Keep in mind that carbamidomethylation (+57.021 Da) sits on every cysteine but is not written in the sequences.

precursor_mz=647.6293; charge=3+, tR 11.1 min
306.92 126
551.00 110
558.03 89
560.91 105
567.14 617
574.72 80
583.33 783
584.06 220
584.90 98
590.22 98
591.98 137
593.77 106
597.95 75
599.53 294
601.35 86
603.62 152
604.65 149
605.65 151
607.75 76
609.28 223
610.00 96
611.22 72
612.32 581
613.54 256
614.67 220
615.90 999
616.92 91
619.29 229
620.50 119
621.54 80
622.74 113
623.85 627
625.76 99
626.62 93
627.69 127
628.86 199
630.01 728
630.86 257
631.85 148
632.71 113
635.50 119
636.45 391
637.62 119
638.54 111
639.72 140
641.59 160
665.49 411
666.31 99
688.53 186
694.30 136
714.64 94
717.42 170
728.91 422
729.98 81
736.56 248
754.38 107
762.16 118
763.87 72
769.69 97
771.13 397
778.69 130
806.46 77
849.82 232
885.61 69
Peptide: DQSSTEKHDWDPPDRK
Assignment confidence: fairly confident
PTMs: none; Elemental formula: C81H121N25O31; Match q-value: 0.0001; From protein: Sorbin and SH3 domain-containing protein 2 (Sorbs2, O35413); Location: 279-294; Organism: Rattus norvegicus; Precursor neutral mass: 1939.866 Da; Residues the ladder does not order: D1-K7, H8-W10, P12-K16
Marked peaks: 612.32: y5, 583.33: y9++, 607.75: b10++, 665.49: b11++

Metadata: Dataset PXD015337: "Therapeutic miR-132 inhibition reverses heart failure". The sample material stems from Rattus norvegicus. Membrane protein extraction (Mem-PER kit), urea/thiourea denaturation, DTT/iodoacetamide, acetone precipitation, trypsin digestion, C18 cleanup; nanoLC 2 h gradient, Orbitrap Fusion Lumos, CID MS2 in ion trap; each sample injected twice. Experimental condition: material: neonatal rat cardiomyocytes, membrane protein fraction. Proteolytic enzyme: trypsin. Instrument of acquisition: Orbitrap Fusion Lumos. Fragment tolerance: 0.5 m/z.